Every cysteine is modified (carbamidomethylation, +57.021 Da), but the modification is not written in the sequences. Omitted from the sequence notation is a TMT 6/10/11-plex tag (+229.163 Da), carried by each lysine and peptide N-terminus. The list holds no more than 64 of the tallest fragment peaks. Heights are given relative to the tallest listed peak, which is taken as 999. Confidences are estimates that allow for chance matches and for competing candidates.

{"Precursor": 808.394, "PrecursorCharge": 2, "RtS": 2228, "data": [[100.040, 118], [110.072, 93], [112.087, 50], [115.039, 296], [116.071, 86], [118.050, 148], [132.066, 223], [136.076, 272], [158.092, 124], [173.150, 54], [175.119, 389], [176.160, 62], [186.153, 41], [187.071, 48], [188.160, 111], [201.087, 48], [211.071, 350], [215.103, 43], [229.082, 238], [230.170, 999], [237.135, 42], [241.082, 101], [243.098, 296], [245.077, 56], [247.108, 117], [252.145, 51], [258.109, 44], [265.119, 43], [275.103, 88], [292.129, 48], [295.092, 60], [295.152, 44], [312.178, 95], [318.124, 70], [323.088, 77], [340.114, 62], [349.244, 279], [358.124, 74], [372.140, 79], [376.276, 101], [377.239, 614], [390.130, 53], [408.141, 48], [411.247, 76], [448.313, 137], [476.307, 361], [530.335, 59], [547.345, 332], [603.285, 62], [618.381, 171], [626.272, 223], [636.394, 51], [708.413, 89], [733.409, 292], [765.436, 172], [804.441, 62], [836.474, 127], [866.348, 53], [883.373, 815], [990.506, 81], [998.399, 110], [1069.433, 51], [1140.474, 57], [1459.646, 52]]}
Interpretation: FVAADAGEYQCR [confident]
PTMs: only the fixed ones
Elemental formula: C67[13C]4H107N18[15N]O22S
Monoisotopic mass: 1614.7663 Da
Intensity explained: 58%
Backbone bonds with an ion: 8 of 11
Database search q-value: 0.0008
Protein match: Titin (Ttn, A2ASS6)
Location: 5343-5354
Order not shown by the fragments: G7-E8, Y9-C11
Explained peaks: 112.087: Imm-R-NH3; 136.076: Imm-Y; 158.092: y1-NH3; 175.119: y1; 187.071: AD internal; 230.170: cleaved tag; 258.109: AAD internal; 292.129: YQ internal; 318.124: y2-NH3; 349.244: a1; 377.239: b1; 448.313: a2; 476.307: b2; 547.345: b3; 618.381: b4; 626.272: y4; 733.409: b5; 804.441: b6; 866.348: y7-NH3; 883.373: y7; 990.506: b8; 998.399: y8; 1069.433: y9; 1140.474: y10

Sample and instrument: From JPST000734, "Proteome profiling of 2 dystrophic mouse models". The specimen is from Mus musculus. Experimental condition: strain: C57BL/6 background; material: tibialis anterior muscle; health: mixed: healthy and Duchenne muscular dystrophy models; time: 80 weeks of age; multiplexed genotypes: wild type, mdx, mdx52 (3 mice each); fraction: IEF fraction 25. Proteolysis was carried out with trypsin. The instrument in this experiment was Q Exactive; ions were fragmented by HCD.